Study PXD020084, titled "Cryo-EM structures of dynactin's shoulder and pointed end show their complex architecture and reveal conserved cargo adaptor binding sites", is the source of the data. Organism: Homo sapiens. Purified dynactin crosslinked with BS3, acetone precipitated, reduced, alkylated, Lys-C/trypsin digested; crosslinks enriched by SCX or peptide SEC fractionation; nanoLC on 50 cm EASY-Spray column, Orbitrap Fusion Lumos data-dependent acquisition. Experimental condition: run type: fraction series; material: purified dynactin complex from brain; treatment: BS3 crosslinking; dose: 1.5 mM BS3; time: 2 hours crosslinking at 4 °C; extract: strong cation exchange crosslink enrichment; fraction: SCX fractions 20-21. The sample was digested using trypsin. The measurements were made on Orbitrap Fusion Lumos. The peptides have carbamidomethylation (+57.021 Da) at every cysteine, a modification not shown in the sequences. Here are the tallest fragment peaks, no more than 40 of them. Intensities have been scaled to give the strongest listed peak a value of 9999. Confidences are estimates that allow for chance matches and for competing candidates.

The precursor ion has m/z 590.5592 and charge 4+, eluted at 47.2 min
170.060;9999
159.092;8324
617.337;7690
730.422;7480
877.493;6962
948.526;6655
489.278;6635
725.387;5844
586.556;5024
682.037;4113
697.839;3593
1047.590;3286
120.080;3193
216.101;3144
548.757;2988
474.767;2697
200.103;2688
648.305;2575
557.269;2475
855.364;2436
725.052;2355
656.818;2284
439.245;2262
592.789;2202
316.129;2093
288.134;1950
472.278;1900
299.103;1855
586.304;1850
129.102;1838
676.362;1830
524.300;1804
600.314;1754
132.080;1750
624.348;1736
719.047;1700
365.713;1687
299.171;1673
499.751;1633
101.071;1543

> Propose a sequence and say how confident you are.
WEAERAELQAQVAFLQGERK, very strong

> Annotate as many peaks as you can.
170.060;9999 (unassigned)
159.092;8324 (W immonium)
617.337;7690 (y(5))
730.422;7480 (y(6))
877.493;6962 (y(7))
948.526;6655 (y(8))
489.278;6635 (y(4))
725.387;5844 (y(19)+++ isotope)
586.556;5024 (precursor-NH3++++ isotope)
682.037;4113 (y(18)+++)
697.839;3593 (b(12)-NH3++)
1047.590;3286 (y(9))
120.080;3193 (F immonium)
216.101;3144 (unassigned)
548.757;2988 (b(9)-NH3++)
474.767;2697 (y(8)++)
200.103;2688 (internal QA)
648.305;2575 (b(11)-NH3++)
557.269;2475 (b(9)++)
855.364;2436 (b(7)-NH3)
725.052;2355 (y(19)+++)
656.818;2284 (b(11)++)
439.245;2262 (y(7)++)
592.789;2202 (b(10)++)
316.129;2093 (b(2))
288.134;1950 (a(2))
472.278;1900 (unassigned)
299.103;1855 (unassigned)
586.304;1850 (precursor-NH3++++)
129.102;1838 (y(1)-H2O)
676.362;1830 (unassigned)
524.300;1804 (y(9)++)
600.314;1754 (y(5)-NH3)
132.080;1750 (unassigned)
624.348;1736 (unassigned)
719.047;1700 (unassigned)
365.713;1687 (y(6)++)
299.171;1673 (internal AQV)
499.751;1633 (unassigned)
101.071;1543 (Q immonium)

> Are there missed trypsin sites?
Yes; the enzyme missed 2, after R5 and R19.

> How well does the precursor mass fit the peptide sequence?
Computed m/z 590.5593, giving -0.1 ppm error.